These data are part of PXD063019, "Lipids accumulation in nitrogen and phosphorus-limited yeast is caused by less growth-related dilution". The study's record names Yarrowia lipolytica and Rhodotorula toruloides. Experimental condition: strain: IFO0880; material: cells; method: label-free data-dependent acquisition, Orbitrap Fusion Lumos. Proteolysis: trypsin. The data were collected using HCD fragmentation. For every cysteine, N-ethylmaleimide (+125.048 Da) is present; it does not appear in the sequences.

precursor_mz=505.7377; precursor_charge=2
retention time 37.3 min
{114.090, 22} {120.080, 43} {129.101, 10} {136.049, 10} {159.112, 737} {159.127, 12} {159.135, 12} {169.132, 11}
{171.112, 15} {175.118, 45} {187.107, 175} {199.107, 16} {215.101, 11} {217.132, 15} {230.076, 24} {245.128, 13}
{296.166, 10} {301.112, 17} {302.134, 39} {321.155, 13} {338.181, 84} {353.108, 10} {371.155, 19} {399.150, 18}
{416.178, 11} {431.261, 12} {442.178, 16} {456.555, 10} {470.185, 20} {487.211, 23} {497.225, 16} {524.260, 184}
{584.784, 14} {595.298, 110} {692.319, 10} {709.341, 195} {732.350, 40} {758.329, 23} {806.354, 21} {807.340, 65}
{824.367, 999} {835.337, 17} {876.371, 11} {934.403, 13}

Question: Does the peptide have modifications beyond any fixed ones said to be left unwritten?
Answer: No, none.

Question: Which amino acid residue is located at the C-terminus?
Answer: R, that is, arginine.

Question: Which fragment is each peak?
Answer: y1 = 175.118, y2 = 338.181, y3 = 524.260, y4 = 595.298, y5 = 709.341, y6 = 824.367, b2 = 187.107, b3 = 302.134, b4 = 416.178, b5 = 487.211, y2-17 = 321.155, y5-17 = 692.319, y6-18 = 806.354, y6-17 = 807.340, b4-17 = 399.150, b5-17 = 470.185, a2 = 159.112, parent-17^2 = 497.225, int VD = 215.101, int DN = 230.076, int DNA = 301.112

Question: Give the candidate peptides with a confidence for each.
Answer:
  SVDNAWYR (0.99)

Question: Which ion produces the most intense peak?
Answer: That's y6 at m/z 824.367, in other words the last 6 residues (DNAWYR), charge 1+.

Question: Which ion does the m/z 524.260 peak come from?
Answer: The ion at m/z 524.260 is y3, corresponding to the last 3 residues (WYR), charge 1+.

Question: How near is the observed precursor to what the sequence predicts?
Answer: The computed m/z is 505.7381; the error is therefore -0.9 ppm.

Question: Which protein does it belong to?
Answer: RHTO0S05e10352g1_1 (RHTO0S_05e10352g, A0A061B072, Rhodotorula toruloides), residues 767 to 774 (other genes whose proteins hold it: 2).